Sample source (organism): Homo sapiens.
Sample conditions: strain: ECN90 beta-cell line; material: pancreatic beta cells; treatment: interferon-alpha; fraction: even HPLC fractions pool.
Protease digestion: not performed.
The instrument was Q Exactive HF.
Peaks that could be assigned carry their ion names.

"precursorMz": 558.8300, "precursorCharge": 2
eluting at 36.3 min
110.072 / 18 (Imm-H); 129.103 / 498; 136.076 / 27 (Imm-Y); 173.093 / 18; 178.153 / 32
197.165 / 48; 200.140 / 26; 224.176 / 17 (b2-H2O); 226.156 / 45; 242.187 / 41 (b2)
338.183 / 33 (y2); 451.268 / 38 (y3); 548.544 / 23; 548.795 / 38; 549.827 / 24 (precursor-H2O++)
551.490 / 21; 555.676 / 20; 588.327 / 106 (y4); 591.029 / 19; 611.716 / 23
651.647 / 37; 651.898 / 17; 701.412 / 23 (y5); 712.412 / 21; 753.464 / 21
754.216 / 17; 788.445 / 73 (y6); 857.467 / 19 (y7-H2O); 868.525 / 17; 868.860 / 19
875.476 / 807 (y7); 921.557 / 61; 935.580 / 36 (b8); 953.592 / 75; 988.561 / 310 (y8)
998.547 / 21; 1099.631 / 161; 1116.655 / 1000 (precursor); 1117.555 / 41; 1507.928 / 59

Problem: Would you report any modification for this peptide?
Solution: No, nothing to report.

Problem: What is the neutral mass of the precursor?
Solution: The neutral mass is 1115.645 Da, from (m/z − 1.00728) × 2.

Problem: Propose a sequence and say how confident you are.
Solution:
1. KISSIHIRY (prob. 99%)

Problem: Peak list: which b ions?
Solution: b2 and b8.

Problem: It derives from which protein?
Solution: Intermembrane lipid transfer protein VPS13A (VPS13A, Q96RL7), residues 154 to 162.

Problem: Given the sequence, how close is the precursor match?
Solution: Error +0.3 ppm vs. calculated m/z 558.8298.

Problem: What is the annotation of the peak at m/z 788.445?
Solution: m/z 788.445, ion y6, the last 6 residues (SIHIRY), charge 1+.